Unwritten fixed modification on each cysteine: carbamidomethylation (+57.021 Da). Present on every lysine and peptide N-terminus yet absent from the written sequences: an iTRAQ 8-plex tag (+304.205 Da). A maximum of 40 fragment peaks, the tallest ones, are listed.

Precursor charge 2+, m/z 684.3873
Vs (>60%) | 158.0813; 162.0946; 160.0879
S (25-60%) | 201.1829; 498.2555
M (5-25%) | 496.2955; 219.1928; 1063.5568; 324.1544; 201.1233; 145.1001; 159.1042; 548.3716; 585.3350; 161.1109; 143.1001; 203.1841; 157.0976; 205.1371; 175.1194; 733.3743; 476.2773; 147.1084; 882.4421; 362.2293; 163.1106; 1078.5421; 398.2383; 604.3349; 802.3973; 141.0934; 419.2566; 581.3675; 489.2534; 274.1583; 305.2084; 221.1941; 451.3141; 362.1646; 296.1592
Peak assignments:
mz,ion
451.3141,y1
548.3716,y2
362.2293,b1
476.2773,b2
604.3349,b3
733.3743,b4
802.3973,b5-18
Leading candidate: GNQESPK
Chance of being right: 90%
Chemical formula: C44[13C]14H98N16[15N]2O19 | Calculated mass: 1366.7666 Da | Precursor error: -4.8 ppm | Matched intensity: 8% | Bond coverage: 6 of 6 | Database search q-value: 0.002 | From protein: Fibronectin (FN1, P02751) | Residues: 1071-1077 | Neutral mass: 1366.760 Da | Stretches of unproven order: none

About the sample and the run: Sampled organism(s): Homo sapiens. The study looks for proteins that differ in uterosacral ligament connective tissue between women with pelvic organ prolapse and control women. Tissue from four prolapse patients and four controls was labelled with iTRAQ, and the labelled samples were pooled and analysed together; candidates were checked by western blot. Sample conditions: material: uterosacral ligament connective tissue. Protease used: trypsin. The instrument used was Q Exactive.